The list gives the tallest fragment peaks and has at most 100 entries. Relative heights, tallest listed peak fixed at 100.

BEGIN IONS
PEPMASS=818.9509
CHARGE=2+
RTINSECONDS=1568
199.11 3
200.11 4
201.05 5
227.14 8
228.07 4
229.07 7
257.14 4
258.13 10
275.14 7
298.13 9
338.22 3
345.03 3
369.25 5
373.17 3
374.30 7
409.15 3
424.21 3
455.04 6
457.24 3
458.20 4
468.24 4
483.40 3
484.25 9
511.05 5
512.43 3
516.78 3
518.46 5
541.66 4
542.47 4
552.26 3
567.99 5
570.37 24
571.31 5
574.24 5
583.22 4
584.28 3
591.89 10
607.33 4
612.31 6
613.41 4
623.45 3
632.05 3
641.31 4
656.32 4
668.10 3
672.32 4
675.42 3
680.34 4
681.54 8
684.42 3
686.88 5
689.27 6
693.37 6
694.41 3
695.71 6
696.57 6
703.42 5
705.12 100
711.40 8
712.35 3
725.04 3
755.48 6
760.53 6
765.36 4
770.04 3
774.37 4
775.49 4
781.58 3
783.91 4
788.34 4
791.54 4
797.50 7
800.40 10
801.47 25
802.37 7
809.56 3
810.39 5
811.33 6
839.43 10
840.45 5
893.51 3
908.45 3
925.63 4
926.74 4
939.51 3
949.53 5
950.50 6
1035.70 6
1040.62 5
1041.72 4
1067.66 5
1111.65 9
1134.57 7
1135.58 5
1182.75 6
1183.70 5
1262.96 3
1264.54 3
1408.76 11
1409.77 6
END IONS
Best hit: VEPEAADKVQPVVQK
P(correct): 0.99
Molecular formula: C72H121N19O24 | Calculated mass: 1635.8832 Da | Share of listed intensity explained: 41% | Neutral mass: 1635.887 Da
Explained peaks:
275.14	y2
374.30	y3
570.37	y5
797.50	y7
925.63	y8
1040.62	y9
1111.65	y10
1182.75	y11
591.89	y11++
1408.76	y13
705.12	y13++
229.07	b2
712.35	b7
840.45	b8
939.51	b9
1067.66	b10
257.14	y2-H2O
258.13	y2-NH3
201.05	a2
298.13	a3
571.31	y5 M+1
1183.70	y11 M+1
1409.77	y13 M+1

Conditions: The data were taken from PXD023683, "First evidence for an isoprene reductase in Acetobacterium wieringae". Recorded for this sample: organism: enrichment culture (Acetobacterium wieringae and Comamonas sp.); material: cells; medium: H2/bicarbonate minimal medium; treatment: isoprene; time: 10 days. The protease used was trypsin. The instrument in this experiment was Orbitrap Fusion Lumos; ions were fragmented by HCD. MS2 resolution: low (0.5 m/z tolerance).